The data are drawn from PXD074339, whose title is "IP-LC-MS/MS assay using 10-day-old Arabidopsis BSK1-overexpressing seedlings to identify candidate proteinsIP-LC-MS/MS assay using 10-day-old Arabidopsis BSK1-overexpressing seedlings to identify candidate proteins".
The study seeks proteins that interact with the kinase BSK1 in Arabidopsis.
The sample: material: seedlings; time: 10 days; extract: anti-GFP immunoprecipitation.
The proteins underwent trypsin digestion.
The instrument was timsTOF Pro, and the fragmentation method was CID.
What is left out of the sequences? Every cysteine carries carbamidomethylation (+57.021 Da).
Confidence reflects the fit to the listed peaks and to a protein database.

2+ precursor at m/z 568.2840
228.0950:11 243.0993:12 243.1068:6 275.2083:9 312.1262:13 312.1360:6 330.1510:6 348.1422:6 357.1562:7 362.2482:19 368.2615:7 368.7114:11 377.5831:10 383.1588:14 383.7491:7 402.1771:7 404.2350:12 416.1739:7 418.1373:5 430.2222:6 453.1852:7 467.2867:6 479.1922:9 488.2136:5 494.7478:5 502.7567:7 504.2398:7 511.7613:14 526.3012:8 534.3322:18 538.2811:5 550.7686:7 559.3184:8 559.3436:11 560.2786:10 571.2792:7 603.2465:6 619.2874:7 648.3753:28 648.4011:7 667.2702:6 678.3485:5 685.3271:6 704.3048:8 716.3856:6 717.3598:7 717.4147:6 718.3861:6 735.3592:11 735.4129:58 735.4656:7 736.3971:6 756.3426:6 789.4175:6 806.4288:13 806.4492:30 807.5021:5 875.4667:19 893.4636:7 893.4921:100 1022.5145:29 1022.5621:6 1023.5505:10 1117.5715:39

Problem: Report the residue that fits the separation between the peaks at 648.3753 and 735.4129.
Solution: With a residue mass of 87.0320, serine (S) matches the gap of 87.0376.

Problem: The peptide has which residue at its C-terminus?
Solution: Residue: lysine (K).

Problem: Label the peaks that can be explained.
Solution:
b2 243.0993
y2 275.2083
b4-H2O 383.1588
y10-H2O++ 502.7567
y10++ 511.7613
y5 534.3322
y6 648.3753
y7-NH3 718.3861
y7 735.4129
y8-NH3 789.4175
y8 806.4288
y9-H2O 875.4667
y9 893.4636
y10 1022.5145

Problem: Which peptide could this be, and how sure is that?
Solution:
1. [Acetyl]-AESASNTASKK (firm, 99%)

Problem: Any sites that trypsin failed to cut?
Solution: Yes: after K10 (1 in all).

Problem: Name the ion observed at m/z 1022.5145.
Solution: The ion observed at m/z 1022.5145 is y10. It represents the last 10 residues (ESASNTASKK), charge 1+.

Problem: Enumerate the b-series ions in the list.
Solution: b2.